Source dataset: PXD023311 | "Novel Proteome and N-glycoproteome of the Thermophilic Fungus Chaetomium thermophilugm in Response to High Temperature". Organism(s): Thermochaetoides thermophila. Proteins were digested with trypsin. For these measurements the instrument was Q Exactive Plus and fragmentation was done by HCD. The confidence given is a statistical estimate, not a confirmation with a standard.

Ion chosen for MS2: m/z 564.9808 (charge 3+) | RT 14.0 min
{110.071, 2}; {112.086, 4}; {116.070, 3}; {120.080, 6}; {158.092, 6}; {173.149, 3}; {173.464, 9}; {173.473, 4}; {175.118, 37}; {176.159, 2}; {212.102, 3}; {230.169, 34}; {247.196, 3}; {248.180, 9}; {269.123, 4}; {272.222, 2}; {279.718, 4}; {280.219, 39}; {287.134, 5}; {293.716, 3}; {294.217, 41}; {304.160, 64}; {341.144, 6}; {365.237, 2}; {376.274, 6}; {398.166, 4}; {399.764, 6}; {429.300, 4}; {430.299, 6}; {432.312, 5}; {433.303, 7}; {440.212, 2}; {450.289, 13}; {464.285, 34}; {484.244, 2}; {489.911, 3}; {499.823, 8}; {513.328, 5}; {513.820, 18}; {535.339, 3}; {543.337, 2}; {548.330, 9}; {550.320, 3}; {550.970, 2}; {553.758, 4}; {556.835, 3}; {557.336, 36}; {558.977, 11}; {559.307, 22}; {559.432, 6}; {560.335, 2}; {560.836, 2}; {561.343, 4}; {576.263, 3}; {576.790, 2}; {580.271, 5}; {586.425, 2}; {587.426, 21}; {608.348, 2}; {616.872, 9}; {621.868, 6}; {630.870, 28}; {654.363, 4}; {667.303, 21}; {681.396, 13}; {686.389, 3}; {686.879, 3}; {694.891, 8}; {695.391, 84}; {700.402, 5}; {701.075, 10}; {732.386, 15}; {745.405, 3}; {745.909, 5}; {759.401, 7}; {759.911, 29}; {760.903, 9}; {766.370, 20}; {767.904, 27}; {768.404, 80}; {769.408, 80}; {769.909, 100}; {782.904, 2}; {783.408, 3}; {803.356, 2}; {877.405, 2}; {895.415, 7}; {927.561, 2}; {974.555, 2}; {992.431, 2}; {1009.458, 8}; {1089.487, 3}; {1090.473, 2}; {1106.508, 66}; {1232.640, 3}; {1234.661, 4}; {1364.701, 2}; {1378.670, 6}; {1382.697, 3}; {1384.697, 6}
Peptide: (tmt)-K(tmt)PNEVSFEER (near certain)
Elemental formula: C69[13C]8H123N17[15N]2O23
Precursor mass error: -2.5 ppm
Matched intensity: 53%
Cleavages seen: 9 of 9
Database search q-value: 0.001
Taxon: Chaetomium thermophilum
Assigned peaks: imm. R-NH3 = 112.09 | imm. F = 120.08 | y1-NH3 = 158.09 | y1 = 175.12 | internal PN = 212.10 | cleaved tag = 230.17 | y2-NH3 = 287.13 | b1²⁺ = 294.22 | y2 = 304.16 | internal PNE = 341.14 | b3²⁺ = 399.76 | internal PNEV = 440.21 | b4²⁺ = 464.29 | b5²⁺ = 513.82 | b6-H2O²⁺ = 548.33 | y9²⁺ = 553.76 | b6²⁺ = 557.34 | prec-H2O³⁺ = 558.98 | prec-NH3³⁺ = 559.31 | a1 = 559.43 | y4 = 580.27 | b1 = 587.43 | b7-H2O²⁺ = 621.87 | b7²⁺ = 630.87 | y5 = 667.30 | b8-H2O²⁺ = 686.39 | b8-NH3²⁺ = 686.88 | b8²⁺ = 695.39 | b9²⁺ = 759.91 | y6 = 766.37 | y7-H2O = 877.41 | y7 = 895.42 | b4 = 927.56 | y8-NH3 = 992.43 | y8 = 1009.46 | y9-NH3 = 1089.49 | y9 = 1106.51